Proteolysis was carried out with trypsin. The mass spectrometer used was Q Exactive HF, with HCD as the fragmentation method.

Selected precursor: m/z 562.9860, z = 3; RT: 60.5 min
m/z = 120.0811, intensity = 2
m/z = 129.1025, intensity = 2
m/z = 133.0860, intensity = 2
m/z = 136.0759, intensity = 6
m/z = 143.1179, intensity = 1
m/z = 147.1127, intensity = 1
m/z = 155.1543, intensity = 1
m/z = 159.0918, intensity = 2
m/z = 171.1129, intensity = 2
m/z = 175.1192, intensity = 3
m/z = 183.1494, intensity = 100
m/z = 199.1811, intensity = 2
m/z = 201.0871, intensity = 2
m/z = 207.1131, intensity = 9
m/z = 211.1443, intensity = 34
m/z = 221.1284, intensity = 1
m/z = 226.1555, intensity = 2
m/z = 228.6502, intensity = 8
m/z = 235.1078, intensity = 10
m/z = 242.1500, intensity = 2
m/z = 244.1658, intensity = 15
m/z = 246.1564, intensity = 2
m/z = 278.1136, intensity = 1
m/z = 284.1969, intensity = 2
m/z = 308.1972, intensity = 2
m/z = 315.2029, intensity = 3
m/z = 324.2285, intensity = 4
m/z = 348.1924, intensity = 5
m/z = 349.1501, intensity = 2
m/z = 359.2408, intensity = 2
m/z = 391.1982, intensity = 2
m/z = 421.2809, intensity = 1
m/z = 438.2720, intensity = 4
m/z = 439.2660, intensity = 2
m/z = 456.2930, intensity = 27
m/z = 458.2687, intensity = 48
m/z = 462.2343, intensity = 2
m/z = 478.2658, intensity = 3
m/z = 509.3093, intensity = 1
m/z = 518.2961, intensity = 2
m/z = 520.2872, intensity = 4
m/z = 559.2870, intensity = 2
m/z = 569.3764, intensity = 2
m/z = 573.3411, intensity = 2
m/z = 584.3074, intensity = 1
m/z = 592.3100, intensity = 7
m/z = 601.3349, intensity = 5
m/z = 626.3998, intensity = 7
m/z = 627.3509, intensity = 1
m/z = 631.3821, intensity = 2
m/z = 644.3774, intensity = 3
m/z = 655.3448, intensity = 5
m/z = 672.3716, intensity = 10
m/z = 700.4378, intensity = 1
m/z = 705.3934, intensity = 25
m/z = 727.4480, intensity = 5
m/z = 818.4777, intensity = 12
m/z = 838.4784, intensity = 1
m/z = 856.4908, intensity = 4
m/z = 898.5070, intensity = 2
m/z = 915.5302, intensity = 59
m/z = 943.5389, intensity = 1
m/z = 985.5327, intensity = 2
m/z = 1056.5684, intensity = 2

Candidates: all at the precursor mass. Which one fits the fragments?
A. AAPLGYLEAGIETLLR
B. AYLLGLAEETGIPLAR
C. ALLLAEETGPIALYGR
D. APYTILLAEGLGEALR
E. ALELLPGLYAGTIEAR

Answer B: AYLLGLAEETGIPLAR. Matches (b and y ions) = 3 for A, 15 for B, 1 for C, 2 for D and 2 for E.

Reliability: 99%
Peak labels:
mz,ion
456.2930,y4
235.1078,b2
207.1131,a2
228.6502,y4^2+
626.3998,y6
136.0759,immonium Y
348.1924,b3
727.4480,y7
324.2285,IPL internal
856.4908,y8
175.1192,y1
359.2408,y3
439.2660,y4-17
569.3764,y5
1056.5684,y10
284.1969,LLG internal
246.1564,y2
985.5327,y9
631.3821,b6
518.2961,b5
242.1500,GLA internal
838.4784,y8-18